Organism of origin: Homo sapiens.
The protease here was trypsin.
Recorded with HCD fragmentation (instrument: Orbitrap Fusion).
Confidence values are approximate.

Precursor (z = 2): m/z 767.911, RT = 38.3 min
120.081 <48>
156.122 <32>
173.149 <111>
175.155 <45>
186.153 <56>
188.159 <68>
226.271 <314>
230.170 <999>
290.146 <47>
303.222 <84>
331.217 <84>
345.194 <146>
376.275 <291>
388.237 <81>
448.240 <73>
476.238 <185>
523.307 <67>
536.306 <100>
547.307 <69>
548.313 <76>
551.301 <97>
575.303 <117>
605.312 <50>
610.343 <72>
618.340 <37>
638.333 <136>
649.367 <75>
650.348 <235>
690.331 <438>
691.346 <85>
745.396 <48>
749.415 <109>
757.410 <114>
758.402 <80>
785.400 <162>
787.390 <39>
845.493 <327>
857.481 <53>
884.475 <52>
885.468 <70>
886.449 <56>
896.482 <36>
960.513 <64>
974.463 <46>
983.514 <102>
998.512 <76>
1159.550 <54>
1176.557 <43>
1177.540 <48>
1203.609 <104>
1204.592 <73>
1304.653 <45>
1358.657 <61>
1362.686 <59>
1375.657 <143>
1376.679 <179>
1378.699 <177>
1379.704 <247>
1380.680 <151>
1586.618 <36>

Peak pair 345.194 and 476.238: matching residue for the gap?
The interval measures 131.044 and matches methionine (M), residue mass 131.040.

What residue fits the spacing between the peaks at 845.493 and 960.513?
The residue mass of aspartate (D) is 115.027, which matches the gap of 115.020.

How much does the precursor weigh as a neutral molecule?
(m/z − 1.00728) × 2 = 1533.807 Da.

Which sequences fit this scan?
(tmt)-DMVDPVTGDK(tmt)
Posterior probability: 0.95

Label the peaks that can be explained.
230.170 is cleaved tag | 345.194 is b1 | 376.275 is y1 | 448.240 is a2 | 476.238 is b2 | 547.307 is a3 | 575.303 is b3 | 649.367 is y4 | 690.331 is b4 | 787.390 is b5 | 845.493 is y6 | 886.449 is b6 | 960.513 is y7 | 1159.550 is b9
Probably mixed in: (tmt)-TGYSFVNC(cam)K(tmt), 2+, precursor 767.41. Ions: 388.237 is b2 | 536.306 is y2 | 551.301 is b3 | 638.333 is b4 | 650.348 is y3 | 749.415 is y4 | 785.400 is b5 | 896.482 is y5 | 983.514 is y6 | 998.512 is b7